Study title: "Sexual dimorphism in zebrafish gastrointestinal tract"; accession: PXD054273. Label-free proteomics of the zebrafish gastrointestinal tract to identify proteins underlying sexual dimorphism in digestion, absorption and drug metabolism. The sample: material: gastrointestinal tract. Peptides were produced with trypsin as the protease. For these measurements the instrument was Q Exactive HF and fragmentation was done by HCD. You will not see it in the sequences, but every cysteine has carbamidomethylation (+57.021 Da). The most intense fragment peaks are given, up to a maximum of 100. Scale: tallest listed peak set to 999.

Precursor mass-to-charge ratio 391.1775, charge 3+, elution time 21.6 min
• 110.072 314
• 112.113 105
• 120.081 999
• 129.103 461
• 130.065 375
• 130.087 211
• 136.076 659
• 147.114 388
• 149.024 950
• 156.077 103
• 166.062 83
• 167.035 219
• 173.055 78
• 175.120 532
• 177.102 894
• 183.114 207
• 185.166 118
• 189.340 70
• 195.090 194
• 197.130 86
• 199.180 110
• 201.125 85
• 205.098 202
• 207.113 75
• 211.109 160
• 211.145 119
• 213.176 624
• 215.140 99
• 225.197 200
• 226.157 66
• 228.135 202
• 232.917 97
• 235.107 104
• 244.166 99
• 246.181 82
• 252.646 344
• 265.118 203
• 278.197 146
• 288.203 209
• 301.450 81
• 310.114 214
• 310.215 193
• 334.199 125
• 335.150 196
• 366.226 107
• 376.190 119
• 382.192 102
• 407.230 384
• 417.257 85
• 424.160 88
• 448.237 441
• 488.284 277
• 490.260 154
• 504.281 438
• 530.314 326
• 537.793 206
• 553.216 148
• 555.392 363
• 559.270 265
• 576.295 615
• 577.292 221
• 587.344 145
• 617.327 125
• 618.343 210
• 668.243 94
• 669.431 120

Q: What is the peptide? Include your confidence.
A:
  GHDWGDPPYK - 98%

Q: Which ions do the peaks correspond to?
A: 110.07 (Imm-H), 129.10 (y1-H2O), 130.09 (y1-NH3), 136.08 (Imm-Y), 147.11 (y1), 195.09 (b2), 252.65 (y4++), 310.11 (b3), 407.23 (y3), 504.28 (y4), 553.22 (b5), 668.24 (b6)

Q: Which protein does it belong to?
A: Sushi domain-containing protein 2 isoform X1 (susd2, A0AC58JNN6), residues 381 to 390.

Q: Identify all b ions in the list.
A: b2, b3, b5 and b6.

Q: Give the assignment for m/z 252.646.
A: Peak at m/z 252.646, assigned y4++: the last 4 residues (PPYK), charge 2+.

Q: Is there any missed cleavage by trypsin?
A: Zero missed sites.